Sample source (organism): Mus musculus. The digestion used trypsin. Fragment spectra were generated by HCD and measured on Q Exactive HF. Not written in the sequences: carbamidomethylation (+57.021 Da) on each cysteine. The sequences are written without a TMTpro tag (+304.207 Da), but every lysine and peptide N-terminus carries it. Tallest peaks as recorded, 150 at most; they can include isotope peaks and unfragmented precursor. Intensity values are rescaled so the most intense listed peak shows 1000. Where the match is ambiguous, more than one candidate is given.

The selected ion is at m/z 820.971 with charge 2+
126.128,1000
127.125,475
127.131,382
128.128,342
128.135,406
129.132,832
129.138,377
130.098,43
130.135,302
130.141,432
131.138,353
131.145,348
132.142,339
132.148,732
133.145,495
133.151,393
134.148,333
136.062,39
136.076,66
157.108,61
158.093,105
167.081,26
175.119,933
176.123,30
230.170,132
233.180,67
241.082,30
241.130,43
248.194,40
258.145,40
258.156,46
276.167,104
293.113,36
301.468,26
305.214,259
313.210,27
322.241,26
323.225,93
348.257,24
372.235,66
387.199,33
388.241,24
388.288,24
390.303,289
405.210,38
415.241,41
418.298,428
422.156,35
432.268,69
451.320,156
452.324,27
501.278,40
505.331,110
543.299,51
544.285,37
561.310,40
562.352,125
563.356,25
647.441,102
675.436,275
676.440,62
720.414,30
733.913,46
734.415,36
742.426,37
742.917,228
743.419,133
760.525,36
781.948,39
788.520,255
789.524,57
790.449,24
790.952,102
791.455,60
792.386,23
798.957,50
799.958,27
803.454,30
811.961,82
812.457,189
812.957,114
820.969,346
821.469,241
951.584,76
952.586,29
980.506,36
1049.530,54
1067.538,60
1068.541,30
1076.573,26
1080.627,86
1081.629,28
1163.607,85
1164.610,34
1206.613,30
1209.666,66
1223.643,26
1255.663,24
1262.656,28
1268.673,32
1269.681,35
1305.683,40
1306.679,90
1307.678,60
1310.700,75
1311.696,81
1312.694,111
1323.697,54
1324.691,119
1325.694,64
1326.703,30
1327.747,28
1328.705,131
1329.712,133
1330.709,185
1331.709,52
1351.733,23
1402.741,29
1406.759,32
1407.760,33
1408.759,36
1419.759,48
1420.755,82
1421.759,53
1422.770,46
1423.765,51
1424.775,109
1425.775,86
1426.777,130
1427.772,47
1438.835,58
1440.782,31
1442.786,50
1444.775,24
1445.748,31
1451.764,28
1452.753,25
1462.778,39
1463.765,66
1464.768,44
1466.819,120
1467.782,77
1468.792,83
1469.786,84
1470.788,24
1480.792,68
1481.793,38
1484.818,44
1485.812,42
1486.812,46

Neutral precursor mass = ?
The neutral mass is 1639.927 Da, from (m/z − 1.00728) × 2.

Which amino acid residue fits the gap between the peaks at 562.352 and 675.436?
Taking the difference yields 113.084, in agreement with leucine or isoleucine (L/I), residue mass 113.084.

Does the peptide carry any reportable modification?
No.

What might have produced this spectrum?
ISGLIYEETRGV, probability 0.90

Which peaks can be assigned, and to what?
reporter at 126.128, reporter at 127.125, reporter at 127.131, reporter at 128.128, reporter at 128.135, reporter at 129.132, reporter at 129.138, reporter at 130.135, reporter at 130.141, reporter at 131.138, reporter at 131.145, reporter at 132.142, reporter at 132.148, reporter at 133.145, reporter at 133.151, reporter at 134.148, imm Y at 136.076, internal SGL at 258.145, tag ion at 305.214, internal ETR at 387.199, a1 at 390.303, b1 at 418.298, internal YEE at 422.156, b2 at 505.331, b3 at 562.352, b3 13C at 563.356, a4 at 647.441, b4 at 675.436, b4 13C at 676.440, b10²⁺ at 733.913, b10²⁺ 13C at 734.415, a5 at 760.525, b5 at 788.520, b5 13C at 789.524, prec-H2O²⁺ at 811.961, prec-NH3²⁺ at 812.457, prec-NH3²⁺ 13C at 812.957, prec²⁺ at 820.969, prec²⁺ 13C at 821.469, b6 at 951.584, b6 13C at 952.586, b7 at 1080.627, b7 13C at 1081.629, b8 at 1209.666, b10 at 1466.819

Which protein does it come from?
Histone H4 (H4c1, P62806), residues 47 to 58 (shared; other genes: 1).

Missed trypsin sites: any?
1 altogether: after R10.